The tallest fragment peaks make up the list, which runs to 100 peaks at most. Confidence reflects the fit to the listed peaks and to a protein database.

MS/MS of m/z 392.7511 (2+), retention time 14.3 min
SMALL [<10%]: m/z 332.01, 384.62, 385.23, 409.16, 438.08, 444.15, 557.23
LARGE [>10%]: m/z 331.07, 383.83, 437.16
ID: QVLLPSK (prob. 98%)
Error: +2.8 ppm
Explained intensity: 90%
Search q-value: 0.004
Termini: one end was not made by the enzyme
Ion assignments: y3 = 331.07 | precursor-H2O²⁺ = 383.83 | b4-NH3 = 437.16 | b4-NH3 iso1 = 438.08 | y5 = 557.23

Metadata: organism=Homo sapiens. Cleaved with trypsin. Measured on LTQ Orbitrap Velos. Fragment m/z values are accurate only to about 0.5.